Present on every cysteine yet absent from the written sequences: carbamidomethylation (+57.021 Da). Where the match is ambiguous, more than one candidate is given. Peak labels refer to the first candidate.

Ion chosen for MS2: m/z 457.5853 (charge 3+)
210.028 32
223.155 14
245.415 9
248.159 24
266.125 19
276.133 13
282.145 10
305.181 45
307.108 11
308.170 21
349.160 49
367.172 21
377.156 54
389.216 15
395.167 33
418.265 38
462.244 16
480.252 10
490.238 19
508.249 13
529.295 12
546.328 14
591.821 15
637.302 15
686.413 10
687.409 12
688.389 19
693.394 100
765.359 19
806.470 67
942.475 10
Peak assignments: 248.159 y2, 305.181 y3, 418.265 y4, 546.328 y5, 693.394 y6, 806.470 y7, 529.295 y5-17, 591.821 y11-18^2, 282.145 b3-18, 266.125 internal-AGH, 276.133 internal-FQ, 308.170 internal-GHI, 389.216 internal-IFQ, 395.167 internal-EAGH
Best candidate: GIEAGHIFQLGTK
Estimated confidence: 99%
Chemical formula: C62H99N17O18
Monoisotopic mass: 1369.7354 Da
Precursor mass error: -1.0 ppm
Backbone bonds with an ion: 6 of 12
From protein: Proline--tRNA ligase (proS, B1XP53)
Position in protein: 436-448
Measured neutral mass: 1369.734 Da

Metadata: The study covers Synechococcus sp. and Picosynechococcus sp. PCC 7002. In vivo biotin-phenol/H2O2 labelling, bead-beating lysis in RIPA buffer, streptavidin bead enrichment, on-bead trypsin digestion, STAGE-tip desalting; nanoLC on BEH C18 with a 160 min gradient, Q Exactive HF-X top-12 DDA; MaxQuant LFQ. Recorded for this sample: strain: PCC 7002; material: cells; medium: A+ medium, 37 °C, continuous light; treatment: biotin-phenol 2.5 mM 30 min then H2O2 10 mM 1 min (APEX2 labelling); extract: streptavidin enrichment of biotinylated proteins, on-bead trypsin digest. Digestion: trypsin. The peptides were measured on Q Exactive HF-X. Note that fragments of known charge are reported as if singly charged.